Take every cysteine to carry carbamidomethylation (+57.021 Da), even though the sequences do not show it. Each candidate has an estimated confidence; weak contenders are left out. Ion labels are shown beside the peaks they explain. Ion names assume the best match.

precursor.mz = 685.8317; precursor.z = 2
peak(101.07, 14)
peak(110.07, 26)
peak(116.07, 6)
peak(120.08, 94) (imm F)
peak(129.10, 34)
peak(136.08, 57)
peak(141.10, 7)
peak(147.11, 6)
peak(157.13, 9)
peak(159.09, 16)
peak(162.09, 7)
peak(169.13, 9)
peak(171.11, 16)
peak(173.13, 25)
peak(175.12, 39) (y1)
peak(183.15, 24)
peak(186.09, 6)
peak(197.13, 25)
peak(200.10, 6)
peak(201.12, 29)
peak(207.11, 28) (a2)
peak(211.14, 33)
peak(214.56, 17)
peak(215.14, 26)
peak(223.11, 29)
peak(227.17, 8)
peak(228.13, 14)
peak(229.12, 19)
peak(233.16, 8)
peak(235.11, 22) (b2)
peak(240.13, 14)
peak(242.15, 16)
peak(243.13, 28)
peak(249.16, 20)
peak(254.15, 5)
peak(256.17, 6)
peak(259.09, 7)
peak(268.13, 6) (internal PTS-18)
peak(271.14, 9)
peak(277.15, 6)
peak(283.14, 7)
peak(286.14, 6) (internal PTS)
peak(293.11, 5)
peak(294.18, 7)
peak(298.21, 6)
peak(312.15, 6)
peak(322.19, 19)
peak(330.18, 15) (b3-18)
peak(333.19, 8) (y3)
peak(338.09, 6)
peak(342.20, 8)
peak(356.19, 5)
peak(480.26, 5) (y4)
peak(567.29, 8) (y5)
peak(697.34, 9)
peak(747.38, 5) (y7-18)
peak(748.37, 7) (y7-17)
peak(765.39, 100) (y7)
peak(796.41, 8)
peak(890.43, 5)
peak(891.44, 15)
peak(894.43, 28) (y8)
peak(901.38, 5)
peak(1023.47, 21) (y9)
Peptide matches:
1. FSLEEPTSFASR (prob. 99%)
Mods: none; Formula: C61H91N15O21; Mass error: -1.9 ppm; Backbone bonds with an ion: 8 of 11; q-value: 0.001; Protein: ATP-dependent molecular chaperone HSC82 (HSC82, P15108); Position in protein: 652-663; Organism: Saccharomyces cerevisiae; Termini: one end was not made by the enzyme; Residues whose order the peaks leave open: F1-S2, P6-T7, A10-S11

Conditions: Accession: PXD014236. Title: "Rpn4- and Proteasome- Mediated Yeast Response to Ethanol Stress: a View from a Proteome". Sample species: Saccharomyces cerevisiae. Baker's yeast strains (wild type, RPN4 deletion, and reduced-proteasome PRE1 promoter mutant) were exposed briefly to ethanol. The proteomes were compared to see how the ubiquitin-proteasome system and Rpn4 shape the ethanol stress response. Recorded for this sample: medium: YPD. Cleavage enzyme: trypsin. The measurements were made on Q Exactive HF.